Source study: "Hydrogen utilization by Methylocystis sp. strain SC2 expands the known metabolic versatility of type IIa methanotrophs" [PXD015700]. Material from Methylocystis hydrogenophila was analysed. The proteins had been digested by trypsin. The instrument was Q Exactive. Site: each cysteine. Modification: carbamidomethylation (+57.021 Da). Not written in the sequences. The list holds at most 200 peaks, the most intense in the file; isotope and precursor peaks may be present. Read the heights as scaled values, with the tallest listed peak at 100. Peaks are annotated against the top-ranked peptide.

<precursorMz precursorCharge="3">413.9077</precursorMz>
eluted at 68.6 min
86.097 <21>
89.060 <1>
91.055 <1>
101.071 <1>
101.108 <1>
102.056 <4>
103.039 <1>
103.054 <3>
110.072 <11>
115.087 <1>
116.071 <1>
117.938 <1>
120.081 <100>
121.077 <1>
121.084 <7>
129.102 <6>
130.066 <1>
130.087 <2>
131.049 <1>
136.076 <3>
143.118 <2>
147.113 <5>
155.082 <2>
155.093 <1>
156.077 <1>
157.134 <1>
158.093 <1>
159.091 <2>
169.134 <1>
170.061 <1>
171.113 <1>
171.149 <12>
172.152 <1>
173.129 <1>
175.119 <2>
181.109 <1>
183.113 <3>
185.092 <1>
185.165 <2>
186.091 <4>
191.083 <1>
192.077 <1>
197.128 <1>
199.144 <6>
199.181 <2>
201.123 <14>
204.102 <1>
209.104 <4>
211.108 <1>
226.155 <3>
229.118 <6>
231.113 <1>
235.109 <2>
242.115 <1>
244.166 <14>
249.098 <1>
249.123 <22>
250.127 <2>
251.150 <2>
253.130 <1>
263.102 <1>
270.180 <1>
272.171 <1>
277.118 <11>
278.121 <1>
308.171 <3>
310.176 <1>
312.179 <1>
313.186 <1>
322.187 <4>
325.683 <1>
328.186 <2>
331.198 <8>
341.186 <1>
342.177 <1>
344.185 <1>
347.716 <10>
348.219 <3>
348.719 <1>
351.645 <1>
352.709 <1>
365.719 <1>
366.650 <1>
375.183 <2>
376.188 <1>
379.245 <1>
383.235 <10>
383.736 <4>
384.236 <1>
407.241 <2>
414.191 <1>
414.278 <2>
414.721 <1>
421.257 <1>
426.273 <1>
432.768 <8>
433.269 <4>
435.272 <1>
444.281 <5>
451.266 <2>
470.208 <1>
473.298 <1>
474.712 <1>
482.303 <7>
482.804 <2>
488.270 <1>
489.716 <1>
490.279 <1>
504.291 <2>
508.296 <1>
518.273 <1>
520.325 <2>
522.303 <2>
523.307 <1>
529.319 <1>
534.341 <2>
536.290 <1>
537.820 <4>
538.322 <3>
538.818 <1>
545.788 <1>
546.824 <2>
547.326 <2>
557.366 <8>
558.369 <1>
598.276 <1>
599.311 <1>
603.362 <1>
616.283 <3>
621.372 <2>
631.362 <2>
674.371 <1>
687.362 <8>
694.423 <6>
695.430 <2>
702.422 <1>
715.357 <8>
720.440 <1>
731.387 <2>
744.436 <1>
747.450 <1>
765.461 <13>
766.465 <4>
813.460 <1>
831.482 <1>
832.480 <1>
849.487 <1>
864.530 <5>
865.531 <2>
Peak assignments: y1 +K = 147.113, y2 +P = 244.166, y3 +S = 331.198, y4 +L = 444.281, y5 +L = 557.366, y6 +H = 694.423, y6²⁺ = 347.716, y7 +A = 765.461, y7²⁺ = 383.235, y8 +V = 864.530, y8²⁺ = 432.768, y9²⁺ +V = 482.303, y10²⁺ +E = 546.824, b2 +FE = 277.118, b6²⁺ = 342.177, y1-H2O = 129.102, y1-NH3 = 130.087, y2-H2O = 226.155, y3-H2O = 313.186, y4-H2O = 426.273, y5-H2O²⁺ = 270.180, y7-H2O = 747.450, y9-H2O²⁺ = 473.298, y10-H2O²⁺ = 537.820, a2 = 249.123, int. VA-CO = 143.118, int. VA = 171.113, int. VV-CO = 171.149, int. LS-CO = 173.129, int. AH-CO = 181.109, int. LS-H2O = 183.113, int. SP = 185.092, int. VV = 199.144, int. LS = 201.123, int. AH = 209.104, int. EV-H2O = 211.108, int. EV = 229.118, int. HL = 251.150, int. VAH = 308.171, int. EVV-H2O = 310.176, int. AHL = 322.187, int. EVV = 328.186, int. VVAH = 407.241, int. VAHL = 421.257, int. AHLL = 435.272, int. HLLS = 451.266, imm(L/I) = 86.097, imm(K) = 101.108, imm(E) = 102.056, imm(H) = 110.072, imm(F) = 120.081, imm(F) isotope = 121.084, int. VV-CO isotope = 172.152, a2 isotope = 250.127, b2 isotope = 278.121, y6²⁺ isotope = 348.219, y6²⁺ 2nd isotope = 348.719, y7²⁺ isotope = 383.736, y7²⁺ 2nd isotope = 384.236, y8²⁺ isotope = 433.269, y9²⁺ isotope = 482.804, y10-H2O²⁺ isotope = 538.322, y10²⁺ isotope = 547.326, y5 isotope = 558.369, y6 isotope = 695.430, y7 isotope = 766.465, y8 isotope = 865.531
Peptide call: FEVVAHLLSPK (prob. 99%)
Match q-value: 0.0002
Source protein: NADH-quinone oxidoreductase subunit C (nuoC, A0A3G8M2V6)
Observed mass: 1238.701 Da